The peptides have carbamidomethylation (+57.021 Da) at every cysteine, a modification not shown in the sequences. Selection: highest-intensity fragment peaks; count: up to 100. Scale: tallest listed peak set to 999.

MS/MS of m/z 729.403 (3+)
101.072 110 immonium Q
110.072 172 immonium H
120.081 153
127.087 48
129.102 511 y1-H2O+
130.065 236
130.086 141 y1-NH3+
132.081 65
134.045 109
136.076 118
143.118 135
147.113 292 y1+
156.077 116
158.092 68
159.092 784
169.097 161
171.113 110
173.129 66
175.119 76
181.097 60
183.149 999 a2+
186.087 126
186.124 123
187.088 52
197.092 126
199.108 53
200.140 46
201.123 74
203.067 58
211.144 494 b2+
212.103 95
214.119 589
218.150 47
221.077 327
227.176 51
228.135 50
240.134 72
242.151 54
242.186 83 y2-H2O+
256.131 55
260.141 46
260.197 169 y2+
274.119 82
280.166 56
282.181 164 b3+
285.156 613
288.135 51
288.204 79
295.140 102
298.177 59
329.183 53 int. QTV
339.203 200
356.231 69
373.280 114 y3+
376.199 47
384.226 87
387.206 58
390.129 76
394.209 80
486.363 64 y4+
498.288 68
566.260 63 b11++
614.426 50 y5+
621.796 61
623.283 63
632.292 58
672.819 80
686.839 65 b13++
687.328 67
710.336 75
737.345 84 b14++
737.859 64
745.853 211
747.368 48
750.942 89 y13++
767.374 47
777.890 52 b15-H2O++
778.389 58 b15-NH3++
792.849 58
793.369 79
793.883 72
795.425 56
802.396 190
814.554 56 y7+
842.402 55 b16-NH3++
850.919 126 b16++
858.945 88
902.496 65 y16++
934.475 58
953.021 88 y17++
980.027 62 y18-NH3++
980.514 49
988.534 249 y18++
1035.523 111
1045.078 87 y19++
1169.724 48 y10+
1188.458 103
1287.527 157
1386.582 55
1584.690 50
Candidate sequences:
  PLATSTDHGHNLQTVQLLIK, 99%
PTMs: none | Monoisotopic mass: 2185.1855 Da | Cleavages seen: 14 of 19 | From protein: Spectrin beta chain, non-erythrocytic 1 (SPTBN1, Q01082) | Organism: Homo sapiens | Residues whose order the peaks leave open: S5-D7, H8-H10, L12-Q13

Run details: The analysed material came from Homo sapiens. The technique used to fragment the peptides was HCD.